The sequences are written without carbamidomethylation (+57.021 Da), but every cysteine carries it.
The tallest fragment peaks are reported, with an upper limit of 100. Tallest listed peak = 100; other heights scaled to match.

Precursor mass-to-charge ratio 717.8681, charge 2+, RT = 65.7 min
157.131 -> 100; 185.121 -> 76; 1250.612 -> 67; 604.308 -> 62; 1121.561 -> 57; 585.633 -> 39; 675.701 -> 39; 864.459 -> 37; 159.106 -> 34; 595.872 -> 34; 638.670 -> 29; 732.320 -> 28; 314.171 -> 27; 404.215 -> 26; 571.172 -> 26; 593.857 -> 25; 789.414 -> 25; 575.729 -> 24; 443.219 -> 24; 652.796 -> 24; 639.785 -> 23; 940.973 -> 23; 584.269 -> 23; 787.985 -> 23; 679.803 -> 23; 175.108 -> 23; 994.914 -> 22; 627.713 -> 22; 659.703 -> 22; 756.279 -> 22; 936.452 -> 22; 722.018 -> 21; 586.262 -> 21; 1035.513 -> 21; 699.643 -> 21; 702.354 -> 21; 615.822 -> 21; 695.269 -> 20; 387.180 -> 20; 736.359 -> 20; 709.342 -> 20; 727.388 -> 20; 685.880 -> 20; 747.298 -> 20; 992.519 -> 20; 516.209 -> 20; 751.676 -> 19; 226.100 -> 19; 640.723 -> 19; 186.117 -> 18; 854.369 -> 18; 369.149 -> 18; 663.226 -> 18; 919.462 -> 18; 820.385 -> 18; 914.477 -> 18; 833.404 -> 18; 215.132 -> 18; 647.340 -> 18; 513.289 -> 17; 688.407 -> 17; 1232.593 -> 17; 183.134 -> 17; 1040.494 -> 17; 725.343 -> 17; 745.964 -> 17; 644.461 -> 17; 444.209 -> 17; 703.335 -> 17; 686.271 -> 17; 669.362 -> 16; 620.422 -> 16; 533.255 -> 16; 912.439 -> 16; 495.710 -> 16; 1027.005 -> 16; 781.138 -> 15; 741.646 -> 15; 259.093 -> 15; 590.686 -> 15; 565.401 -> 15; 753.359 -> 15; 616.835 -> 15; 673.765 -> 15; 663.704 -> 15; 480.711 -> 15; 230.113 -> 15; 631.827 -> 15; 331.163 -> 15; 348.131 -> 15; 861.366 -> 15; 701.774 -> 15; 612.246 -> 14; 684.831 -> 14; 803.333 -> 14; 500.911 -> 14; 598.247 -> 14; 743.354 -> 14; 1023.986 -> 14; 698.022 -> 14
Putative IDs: {"AIEEQFIAEWAK": 0.90}
Chemical formula: C67H99N15O20 | Calculated monoisotopic mass: 1433.7191 Da | Explained intensity: 17% | Cleavages seen: 5 of 11 | Protein: Bromo domain-containing protein (TGME49_264020, S8F219) | Position in protein: 130-141 | Protein's organism: Toxoplasma gondii | Measured neutral mass: 1433.722 Da | Order not fixed by the main ion series: A1-I2, F6-I7, A8-K12
What each peak is:
157.131	a2
314.171	b3
604.308	y5
864.459	y7
992.519	y8
1121.561	y9
1232.593	y10-H2O
1250.612	y10

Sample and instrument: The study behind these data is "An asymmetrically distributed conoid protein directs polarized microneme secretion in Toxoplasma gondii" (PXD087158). Taxon: Toxoplasma gondii ME49. Recorded for this sample: extract: streptavidin enrichment of biotinylated proteins, in-gel tryptic digest. Proteins were subjected to digestion with trypsin.